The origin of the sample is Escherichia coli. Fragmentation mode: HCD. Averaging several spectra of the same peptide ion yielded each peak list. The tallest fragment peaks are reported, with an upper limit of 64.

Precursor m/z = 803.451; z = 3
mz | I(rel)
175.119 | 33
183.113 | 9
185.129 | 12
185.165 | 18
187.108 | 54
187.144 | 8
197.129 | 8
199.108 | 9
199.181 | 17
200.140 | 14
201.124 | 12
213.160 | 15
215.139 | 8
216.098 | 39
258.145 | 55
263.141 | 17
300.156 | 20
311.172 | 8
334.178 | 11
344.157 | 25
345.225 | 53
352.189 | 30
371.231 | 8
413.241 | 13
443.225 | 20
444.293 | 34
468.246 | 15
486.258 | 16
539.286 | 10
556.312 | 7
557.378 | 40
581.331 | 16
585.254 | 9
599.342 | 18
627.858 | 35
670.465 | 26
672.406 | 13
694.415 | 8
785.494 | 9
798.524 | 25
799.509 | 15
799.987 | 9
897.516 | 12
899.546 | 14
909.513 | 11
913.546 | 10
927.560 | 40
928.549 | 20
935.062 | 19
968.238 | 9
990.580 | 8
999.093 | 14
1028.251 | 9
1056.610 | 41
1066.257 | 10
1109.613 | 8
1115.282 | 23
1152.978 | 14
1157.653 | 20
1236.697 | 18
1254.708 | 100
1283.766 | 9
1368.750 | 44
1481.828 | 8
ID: SVAIDLINTLNPTEEQLLVGLR, very high
PTMs: none
Elemental formula: C106H182N28O35
Calculated mass: 2407.3322 Da
Matched intensity: 71%
From protein: Probable diguanylate cyclase DgcI (dgcI, P75801)
Organism: Escherichia coli
Fragment assignments: {"y_11": 1254.708, "b_3": 258.145, "b_2": 187.108, "y_3": 345.225, "y_12": 1368.750, "y_9": 1056.610, "y_8": 927.560, "y_5": 557.378, "int NT": 216.098, "y_11++": 627.858, "y_4": 444.293, "y_1": 175.119, "y_6": 670.465, "y_7": 798.524, "y_8 isotope": 928.549, "int AID": 300.156, "int NTLN": 443.225, "y_10": 1157.653, "y_11-H2O": 1236.697, "b_6": 599.342, "int LV-CO": 185.165, "b_6-H2O": 581.331, "b_5": 486.258, "b_5-H2O": 468.246, "int LV": 213.160, "int AIDL": 413.241, "int AI": 185.129, "b_9-H2O": 909.513, "int PT": 199.108, "int PTEEQ": 585.254, "int TL": 215.139, "int TL-H2O": 197.129, "int TL-CO": 187.144, "b_4": 371.231, "b_7-H2O": 694.415}